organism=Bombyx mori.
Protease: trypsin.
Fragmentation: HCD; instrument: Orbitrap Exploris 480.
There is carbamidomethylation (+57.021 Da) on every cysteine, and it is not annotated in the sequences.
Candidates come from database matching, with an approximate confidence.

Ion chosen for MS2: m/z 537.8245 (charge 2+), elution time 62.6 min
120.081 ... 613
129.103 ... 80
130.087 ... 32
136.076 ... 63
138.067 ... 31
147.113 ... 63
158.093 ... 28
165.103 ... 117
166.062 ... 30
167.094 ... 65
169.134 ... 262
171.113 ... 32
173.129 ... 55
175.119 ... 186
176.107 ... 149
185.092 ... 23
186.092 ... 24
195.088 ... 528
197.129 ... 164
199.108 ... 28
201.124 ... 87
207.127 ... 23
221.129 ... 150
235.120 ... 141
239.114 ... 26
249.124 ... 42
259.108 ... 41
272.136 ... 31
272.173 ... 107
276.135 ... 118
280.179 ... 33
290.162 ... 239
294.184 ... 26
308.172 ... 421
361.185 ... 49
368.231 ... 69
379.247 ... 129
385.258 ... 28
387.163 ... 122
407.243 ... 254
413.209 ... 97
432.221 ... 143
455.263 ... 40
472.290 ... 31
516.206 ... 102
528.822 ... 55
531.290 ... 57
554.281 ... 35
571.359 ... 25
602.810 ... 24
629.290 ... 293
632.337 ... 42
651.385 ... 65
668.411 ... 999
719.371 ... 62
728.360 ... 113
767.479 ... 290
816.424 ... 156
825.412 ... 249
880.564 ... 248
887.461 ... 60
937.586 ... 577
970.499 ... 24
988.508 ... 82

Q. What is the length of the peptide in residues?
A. It has 10 residues.

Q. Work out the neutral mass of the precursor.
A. Evaluating 2 × (m/z − 1.00728) gives 1073.634 Da.

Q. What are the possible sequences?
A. HGLVPVSPLR
Confidence in the match: high
Close rivals: none close

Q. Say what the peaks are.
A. 158.093 (y1-17), 167.094 (a2), 169.134 (VP-28 internal), 171.113 (GL internal), 175.119 (y1), 185.092 (SP internal), 195.088 (b2), 197.129 (VP internal), 280.179 (a3), 290.162 (b3-18), 308.172 (b3), 368.231 (y3-17), 379.247 (a4), 385.258 (y3), 407.243 (b4), 455.263 (y4-17), 472.290 (y4), 528.822 (prec-18^2+), 571.359 (y5), 651.385 (y6-17), 668.411 (y6), 767.479 (y7), 880.564 (y8), 937.586 (y9)
Looks chimeric with: FQIPHTAPSTVAGER, 3+, precursor 537.61. Ions: 276.135 (b2), 361.185 (y3), 432.221 (y4), 531.290 (y5), 632.337 (y6), 719.371 (y7), 816.424 (y8), 887.461 (y9), 988.508 (y10)